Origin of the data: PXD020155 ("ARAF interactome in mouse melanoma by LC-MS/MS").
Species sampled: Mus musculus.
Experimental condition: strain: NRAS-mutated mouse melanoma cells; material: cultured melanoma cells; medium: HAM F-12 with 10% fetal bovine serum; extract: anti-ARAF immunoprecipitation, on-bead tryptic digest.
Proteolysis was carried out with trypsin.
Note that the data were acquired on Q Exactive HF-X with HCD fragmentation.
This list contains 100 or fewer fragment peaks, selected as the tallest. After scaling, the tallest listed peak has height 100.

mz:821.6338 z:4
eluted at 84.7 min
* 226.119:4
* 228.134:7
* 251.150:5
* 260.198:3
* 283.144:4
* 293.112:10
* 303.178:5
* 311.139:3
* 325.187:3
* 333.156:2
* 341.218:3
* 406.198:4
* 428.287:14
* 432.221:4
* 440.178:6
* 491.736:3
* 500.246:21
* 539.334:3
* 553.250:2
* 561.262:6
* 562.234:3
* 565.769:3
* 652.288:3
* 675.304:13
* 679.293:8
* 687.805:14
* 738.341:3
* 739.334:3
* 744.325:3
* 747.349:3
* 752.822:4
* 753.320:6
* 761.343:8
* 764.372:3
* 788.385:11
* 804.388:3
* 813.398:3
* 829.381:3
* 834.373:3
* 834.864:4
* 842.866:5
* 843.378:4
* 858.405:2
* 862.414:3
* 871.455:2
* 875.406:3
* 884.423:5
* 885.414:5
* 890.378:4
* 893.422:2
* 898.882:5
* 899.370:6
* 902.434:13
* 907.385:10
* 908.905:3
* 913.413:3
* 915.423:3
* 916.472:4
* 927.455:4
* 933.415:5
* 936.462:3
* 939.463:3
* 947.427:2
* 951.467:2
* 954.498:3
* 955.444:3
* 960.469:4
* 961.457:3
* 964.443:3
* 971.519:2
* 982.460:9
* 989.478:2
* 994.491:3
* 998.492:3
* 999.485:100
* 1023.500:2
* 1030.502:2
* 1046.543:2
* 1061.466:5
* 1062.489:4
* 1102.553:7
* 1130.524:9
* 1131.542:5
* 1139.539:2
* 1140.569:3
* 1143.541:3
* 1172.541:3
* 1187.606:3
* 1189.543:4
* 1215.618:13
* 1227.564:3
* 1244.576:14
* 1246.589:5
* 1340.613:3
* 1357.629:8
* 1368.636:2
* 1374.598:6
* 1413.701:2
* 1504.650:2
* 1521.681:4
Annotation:
mz,ion
228.13,int. LN
283.14,int. FY-CO
293.11,int. YE
303.18,y2
311.14,int. FY
325.19,int. PNL
333.16,int. NAF
341.22,int. ILN
406.20,int. YEI
432.22,y3
440.18,int. FYE
491.74,y8-NH3^2
500.25,y8^2
561.26,y4
562.23,b5
565.77,y9^2
652.29,b11^2
675.30,y5
679.29,b12-NH3^2
687.81,b12^2
752.82,b13-NH3^2
753.32,b13-NH3^2 13C
761.34,b13^2
788.39,y6
834.37,b14-NH3^2
842.87,b14^2
884.42,y7-H2O
885.41,y7-NH3
898.88,b15-NH3^2
902.43,y7
907.39,b15^2
933.42,b8
955.44,y15^2
982.46,y8-NH3
999.49,y8
1061.47,b9
1130.52,y9
1189.54,b10
1227.56,y10-NH3
1244.58,y10
1340.61,y11-NH3
1357.63,y11
1374.60,b12
1504.65,b13-NH3
1521.68,b13
Possible peptides:
- ADNNFNKEQQNAFYEILNMPNLNEEQR [99%]
Mods: none
Precursor mass error: +1.9 ppm
Share of listed intensity explained: 66%
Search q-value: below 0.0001
Observed mass: 3282.506 Da